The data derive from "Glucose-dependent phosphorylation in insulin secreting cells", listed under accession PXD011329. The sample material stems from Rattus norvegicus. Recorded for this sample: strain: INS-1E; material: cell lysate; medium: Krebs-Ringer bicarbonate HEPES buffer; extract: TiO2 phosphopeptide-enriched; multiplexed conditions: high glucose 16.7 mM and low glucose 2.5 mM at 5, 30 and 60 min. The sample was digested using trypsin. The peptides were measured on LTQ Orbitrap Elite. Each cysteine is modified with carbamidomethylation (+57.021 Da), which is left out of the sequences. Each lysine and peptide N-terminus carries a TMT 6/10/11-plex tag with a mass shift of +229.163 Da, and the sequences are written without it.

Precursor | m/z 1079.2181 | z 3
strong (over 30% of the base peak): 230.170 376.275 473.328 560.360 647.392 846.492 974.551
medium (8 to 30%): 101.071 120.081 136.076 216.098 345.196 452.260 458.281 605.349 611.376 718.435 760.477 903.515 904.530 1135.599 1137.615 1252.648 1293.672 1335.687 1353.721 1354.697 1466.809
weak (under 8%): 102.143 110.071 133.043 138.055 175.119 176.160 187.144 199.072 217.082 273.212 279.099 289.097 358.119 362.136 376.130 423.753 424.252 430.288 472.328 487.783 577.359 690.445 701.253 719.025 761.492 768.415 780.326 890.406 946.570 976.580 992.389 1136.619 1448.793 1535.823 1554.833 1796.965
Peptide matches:
1. DLFLQGAYDTISQNFGTCQSLSSPK | firm, 99%
Elemental formula: C137[13C]8H225N33[15N]2O46S; Calculated mass: 3234.6273 Da; Precursor error: +1.6 ppm; Explained intensity: 73%; Cleavages seen: 16 of 24; Species: Rattus norvegicus; Observed mass: 3234.632 Da; Stretches of unproven order: T10-F15, G16-T17, C18-S20
Assignments:
- y(2), 473.328
- y(4), 647.392
- y(1), 376.275
- intact tag, 230.170
- b(5), 846.492
- b(7), 974.551
- y(3), 560.360
- b(4), 718.435
- b(3), 605.349
- Imm-Y, 136.076
- b(6), 903.515
- b(9), 1252.648
- y(5), 760.477
- y(10), 1293.672
- b(2), 458.281
- b(10)-18, 1335.687
- Imm-F, 120.081
- y(8), 1135.599
- b(8), 1137.615
- int. SQ, 216.098
- b(1), 345.196
- Imm-Q, 101.071
- a(3), 577.359
- a(2), 430.288
- int. CQ, 289.097
- int. DT, 217.082
- int. YD, 279.099
- Imm-C(cam), 133.043
- int. DT-18, 199.072
- int. CQS-18, 358.119
- int. CQS, 376.130